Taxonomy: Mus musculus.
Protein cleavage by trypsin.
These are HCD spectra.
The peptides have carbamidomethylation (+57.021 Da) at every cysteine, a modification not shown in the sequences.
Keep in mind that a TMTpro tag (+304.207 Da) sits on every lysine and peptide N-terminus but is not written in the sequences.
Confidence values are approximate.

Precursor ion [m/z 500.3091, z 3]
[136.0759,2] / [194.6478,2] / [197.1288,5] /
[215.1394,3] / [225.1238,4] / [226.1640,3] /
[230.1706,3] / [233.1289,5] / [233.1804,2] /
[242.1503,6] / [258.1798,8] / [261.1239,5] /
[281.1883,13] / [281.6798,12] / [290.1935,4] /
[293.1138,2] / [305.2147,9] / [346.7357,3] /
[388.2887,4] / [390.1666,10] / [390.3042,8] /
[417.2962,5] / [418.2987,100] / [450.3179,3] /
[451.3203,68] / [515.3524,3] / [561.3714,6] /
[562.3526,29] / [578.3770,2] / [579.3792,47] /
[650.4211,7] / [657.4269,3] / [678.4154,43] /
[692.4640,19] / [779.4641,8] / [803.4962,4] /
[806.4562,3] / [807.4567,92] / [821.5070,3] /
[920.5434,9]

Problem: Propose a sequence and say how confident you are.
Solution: LPYELQK 0.99

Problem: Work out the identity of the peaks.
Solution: [(451.32, "y1 +K"), (226.16, "y1^2"), (579.38, "y2 +Q"), (290.19, "y2^2"), (692.46, "y3 +L"), (346.74, "y3^2"), (821.51, "y4 +E"), (418.30, "b1 +L"), (515.35, "b2 +P"), (678.42, "b3 +Y"), (807.46, "b4 +E"), (920.54, "b5 +L"), (561.37, "y2-H2O"), (562.35, "y2-NH3"), (281.68, "y2-NH3^2"), (803.50, "y4-H2O"), (390.30, "a1"), (650.42, "a3"), (779.46, "a4"), (233.13, "int PY-CO"), (242.15, "int LQ"), (261.12, "int PY"), (293.11, "int YE"), (390.17, "int PYE"), (136.08, "Y immonium"), (305.21, "intact tag")]

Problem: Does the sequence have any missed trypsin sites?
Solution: Count: 0.

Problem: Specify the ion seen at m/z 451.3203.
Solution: What appears at m/z 451.3203 is y1, namely the last residue (K), charge 1+.